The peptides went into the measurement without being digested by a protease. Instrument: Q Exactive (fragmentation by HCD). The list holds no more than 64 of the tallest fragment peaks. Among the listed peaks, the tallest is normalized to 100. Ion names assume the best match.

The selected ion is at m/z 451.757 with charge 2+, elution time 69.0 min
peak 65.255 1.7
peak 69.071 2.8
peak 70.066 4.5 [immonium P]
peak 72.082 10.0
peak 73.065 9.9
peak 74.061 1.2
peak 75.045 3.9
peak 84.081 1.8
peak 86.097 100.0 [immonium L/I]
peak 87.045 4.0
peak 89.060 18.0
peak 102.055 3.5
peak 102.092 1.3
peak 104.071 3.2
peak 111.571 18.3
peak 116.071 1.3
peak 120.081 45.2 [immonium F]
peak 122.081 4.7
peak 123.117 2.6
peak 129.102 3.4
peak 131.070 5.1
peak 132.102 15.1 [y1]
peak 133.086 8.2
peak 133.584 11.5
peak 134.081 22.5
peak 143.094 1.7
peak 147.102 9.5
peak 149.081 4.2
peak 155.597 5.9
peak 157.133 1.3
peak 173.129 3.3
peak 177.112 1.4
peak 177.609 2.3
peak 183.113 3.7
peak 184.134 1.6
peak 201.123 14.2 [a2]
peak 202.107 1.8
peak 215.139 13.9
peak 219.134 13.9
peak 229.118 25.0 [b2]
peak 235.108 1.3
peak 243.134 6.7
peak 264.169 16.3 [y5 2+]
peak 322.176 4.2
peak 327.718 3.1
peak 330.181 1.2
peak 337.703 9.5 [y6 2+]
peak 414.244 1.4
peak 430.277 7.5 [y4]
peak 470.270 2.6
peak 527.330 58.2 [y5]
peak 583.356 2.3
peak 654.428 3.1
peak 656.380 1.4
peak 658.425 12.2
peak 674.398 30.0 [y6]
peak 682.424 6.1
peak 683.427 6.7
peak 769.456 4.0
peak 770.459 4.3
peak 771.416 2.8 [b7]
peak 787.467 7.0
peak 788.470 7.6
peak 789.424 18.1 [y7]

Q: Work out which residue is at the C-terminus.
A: L/I, that is, leucine or isoleucine.

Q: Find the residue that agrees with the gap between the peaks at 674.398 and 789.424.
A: Gap 115.026: aspartate (D), residue mass 115.027.

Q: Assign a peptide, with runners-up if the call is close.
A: IDFPARAI (confident)
Looks chimeric with: LEARLVSL [z=2] - y2 219.13, b2 243.13, b4 470.27, b5 583.36, y6 658.43, b6 682.42, b7 769.46, y7 787.47